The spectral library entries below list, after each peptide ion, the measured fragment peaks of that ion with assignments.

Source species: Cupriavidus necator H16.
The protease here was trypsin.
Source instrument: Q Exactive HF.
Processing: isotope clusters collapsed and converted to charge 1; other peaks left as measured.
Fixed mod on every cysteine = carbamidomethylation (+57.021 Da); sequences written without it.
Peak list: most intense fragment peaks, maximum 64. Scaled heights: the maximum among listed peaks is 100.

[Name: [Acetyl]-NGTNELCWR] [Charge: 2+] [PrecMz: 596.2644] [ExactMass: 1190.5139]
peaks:
pic 978.438 / 15 (y(7))
pic 960.524 / 13
pic 877.395 / 63 (y(6))
pic 860.372 / 11 (y(6)-NH3)
pic 763.354 / 45 (y(5))
pic 745.345 / 19 (y(5)-H2O)
pic 656.342 / 18
pic 634.314 / 65 (y(4))
pic 544.260 / 11
pic 521.230 / 85 (y(3))
pic 504.201 / 11 (y(3)-NH3)
pic 394.136 / 12
pic 361.198 / 42 (y(2))
pic 344.172 / 14 (y(2)-NH3)
pic 343.161 / 11
pic 315.130 / 14 (b(3))
pic 297.119 / 26 (b(3)-H2O)
pic 280.093 / 15
pic 270.109 / 14
pic 269.125 / 12
pic 262.140 / 23
pic 252.098 / 18
pic 251.150 / 26
pic 247.075 / 12
pic 244.093 / 20 (internal-NE)
pic 241.082 / 15
pic 238.082 / 12
pic 234.087 / 14
pic 231.117 / 11
pic 223.156 / 12
pic 217.082 / 16
pic 214.083 / 19 (b(2))
pic 213.088 / 12
pic 210.088 / 11
pic 203.121 / 72
pic 201.124 / 13
pic 197.056 / 27 (b(2)-NH3)
pic 196.072 / 48 (b(2)-H2O)
pic 186.089 / 13 (a(2))
pic 175.119 / 72 (y(1))
pic 171.077 / 12
pic 169.061 / 15
pic 168.077 / 16
pic 159.092 / 13 (imm(W))
pic 159.077 / 12 (internal-GT)
pic 157.061 / 15 (b(1))
pic 155.118 / 100
pic 151.050 / 33
pic 147.113 / 51
pic 137.035 / 17
pic 133.043 / 12 (imm(C(cam)))
pic 130.087 / 20
pic 130.050 / 21
pic 129.102 / 55
pic 129.066 / 26 (a(1))
pic 127.050 / 12
pic 120.081 / 26
pic 116.071 / 21
pic 112.040 / 12
pic 110.097 / 14
pic 110.072 / 46
pic 104.053 / 20
pic 102.056 / 20 (imm(E))
pic 101.072 / 18
Confidence: fairly confident

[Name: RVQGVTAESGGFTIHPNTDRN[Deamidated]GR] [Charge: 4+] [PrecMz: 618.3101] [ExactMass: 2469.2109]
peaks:
pic 1629.779 / 21 (y(15))
pic 1542.744 / 12 (y(14))
pic 1398.647 / 4
pic 1042.525 / 20 (b(11))
pic 1015.530 / 4
pic 930.445 / 6
pic 930.438 / 21 (y(8))
pic 929.479 / 4
pic 913.420 / 12 (y(8)-NH3)
pic 870.898 / 5 (y(16)-H2O++)
pic 841.458 / 31 (b(8))
pic 813.452 / 6
pic 743.365 / 4 (y(13)++)
pic 714.426 / 4
pic 712.411 / 46 (b(7))
pic 684.415 / 12 (a(7))
pic 641.382 / 39
pic 623.365 / 28 (b(6)-H2O)
pic 597.352 / 5
pic 591.301 / 7
pic 590.789 / 4 (y(10)++)
pic 545.266 / 4
pic 540.325 / 47 (b(5))
pic 534.752 / 4
pic 512.332 / 19 (a(5))
pic 503.269 / 9 (y(4))
pic 486.249 / 4
pic 441.257 / 28 (b(4))
pic 384.236 / 11 (b(3))
pic 352.197 / 5 (internal-TIH)
pic 347.167 / 38 (y(3))
pic 329.158 / 7 (y(3)-H2O)
pic 321.192 / 6 (b(6)++)
pic 321.154 / 5
pic 312.185 / 8 (b(6)-H2O++)
pic 306.145 / 6 (internal-GFT)
pic 302.136 / 6 (internal-TAE)
pic 301.162 / 9
pic 290.117 / 6
pic 251.151 / 7 (internal-IH)
pic 240.135 / 6
pic 232.141 / 100 (y(2))
pic 219.080 / 7
pic 211.364 / 15
pic 202.084 / 4 (internal-SGG)
pic 201.088 / 12 (internal-AE)
pic 199.071 / 8
pic 191.086 / 6
pic 189.088 / 4
pic 187.145 / 6
pic 181.060 / 7
pic 175.120 / 11 (y(1))
pic 173.093 / 29 (internal-TA)
pic 166.062 / 6
pic 158.093 / 5 (y(1)-NH3)
pic 157.110 / 6 (y(1)-H2O)
pic 155.082 / 5 (internal-TA-H2O)
pic 145.098 / 16 (internal-TA-CO)
pic 145.061 / 9 (internal-SG)
pic 129.103 / 7
pic 120.081 / 81 (b(2)-NH3++)
pic 112.088 / 8 (imm(R-NH3))
pic 110.072 / 48 (imm(H))
pic 102.055 / 46 (imm(E))
Confidence: confident

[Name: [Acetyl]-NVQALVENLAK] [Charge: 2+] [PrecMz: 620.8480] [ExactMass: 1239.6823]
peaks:
pic 985.567 / 21 (y(9))
pic 968.546 / 16 (y(9)-NH3)
pic 857.508 / 26 (y(8))
pic 786.472 / 18 (y(7))
pic 751.399 / 5
pic 673.388 / 16 (y(6))
pic 574.320 / 16 (y(5))
pic 569.323 / 3
pic 527.281 / 4
pic 456.241 / 6
pic 455.223 / 8 (b(4))
pic 445.276 / 15 (y(4))
pic 395.229 / 4
pic 384.188 / 9 (b(3))
pic 367.233 / 4
pic 367.161 / 5 (b(3)-NH3)
pic 357.176 / 3 (internal-ENL)
pic 343.161 / 10 (internal-VEN)
pic 331.233 / 5 (y(3))
pic 327.167 / 4
pic 313.186 / 7 (internal-QAL)
pic 299.171 / 6 (internal-VQA)
pic 284.197 / 3 (internal-ALV)
pic 273.156 / 12
pic 256.129 / 34 (b(2))
pic 244.093 / 6 (internal-EN)
pic 239.101 / 9 (b(2)-NH3)
pic 238.119 / 35 (b(2)-H2O)
pic 229.117 / 4 (internal-VE)
pic 228.134 / 100 (a(2))
pic 218.150 / 13 (y(2))
pic 211.108 / 20 (internal-VE-H2O)
pic 210.124 / 29
pic 200.138 / 8 (y(2)-H2O)
pic 200.103 / 6 (internal-QA)
pic 197.092 / 5
pic 193.097 / 19
pic 185.165 / 3
pic 185.128 / 4 (internal-AL)
pic 183.112 / 5
pic 182.129 / 5
pic 182.092 / 3
pic 172.108 / 5 (internal-QA-CO)
pic 169.097 / 19
pic 167.117 / 5
pic 165.103 / 4
pic 157.061 / 8 (b(1))
pic 156.077 / 3
pic 155.082 / 4
pic 151.087 / 5
pic 147.113 / 11 (y(1))
pic 145.050 / 3
pic 141.102 / 5
pic 139.050 / 7
pic 133.085 / 3
pic 130.086 / 9 (y(1)-NH3)
pic 130.050 / 19
pic 129.102 / 8 (y(1)-H2O)
pic 129.066 / 23 (a(1))
pic 127.087 / 3
pic 120.081 / 4
pic 117.102 / 4
pic 112.039 / 4
pic 101.072 / 16 (imm(Q))
Confidence: fairly confident